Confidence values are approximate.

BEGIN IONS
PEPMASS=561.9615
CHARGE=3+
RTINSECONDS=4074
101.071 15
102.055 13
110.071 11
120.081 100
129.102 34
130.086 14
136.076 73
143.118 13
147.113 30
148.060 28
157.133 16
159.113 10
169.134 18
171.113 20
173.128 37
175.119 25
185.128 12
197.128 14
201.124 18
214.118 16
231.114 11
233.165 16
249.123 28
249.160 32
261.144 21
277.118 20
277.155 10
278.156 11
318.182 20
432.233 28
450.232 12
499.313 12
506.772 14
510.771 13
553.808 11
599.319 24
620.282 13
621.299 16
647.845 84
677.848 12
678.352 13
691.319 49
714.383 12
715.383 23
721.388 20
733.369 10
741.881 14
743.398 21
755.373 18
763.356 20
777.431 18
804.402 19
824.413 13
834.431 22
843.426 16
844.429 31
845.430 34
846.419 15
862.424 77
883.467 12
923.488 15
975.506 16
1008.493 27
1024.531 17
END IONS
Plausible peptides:
1) EFIPSVQKGFTTAMK, high, 99%
Formula: C77H122N18O22S
Calculated monoisotopic mass: 1682.8702 Da
Error: -4.5 ppm
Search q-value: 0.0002
Measured neutral mass: 1682.863 Da
Residues whose order the peaks leave open: E1-F2, S5-Q7, G9-T11, T12-A13
Marked peaks: 101.07 [Imm-Q], 102.06 [a_1], 120.08 [Imm-F], 129.10 [y_1-18], 130.09 [y_1-17], 147.11 [y_1], 249.12 [a_2], 277.12 [b_2], 278.16 [y_2], 432.23 [y_4-18], 450.23 [y_4], 599.32 [y_11^2], 647.85 [y_12^2], 755.37 [y_7], 883.47 [y_8]

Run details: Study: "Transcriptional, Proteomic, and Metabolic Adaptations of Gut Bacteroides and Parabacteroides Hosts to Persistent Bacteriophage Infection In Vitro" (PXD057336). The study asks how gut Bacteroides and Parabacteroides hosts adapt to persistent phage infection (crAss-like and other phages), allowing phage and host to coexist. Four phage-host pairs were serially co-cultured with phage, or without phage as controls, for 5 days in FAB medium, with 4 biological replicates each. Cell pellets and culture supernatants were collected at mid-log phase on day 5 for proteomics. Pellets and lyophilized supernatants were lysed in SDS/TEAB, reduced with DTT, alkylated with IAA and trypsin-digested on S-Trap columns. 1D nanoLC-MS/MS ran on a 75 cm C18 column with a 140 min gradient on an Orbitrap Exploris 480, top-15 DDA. The digestion used trypsin. Fragmentation was carried out by HCD, with Orbitrap Exploris 480 as the instrument.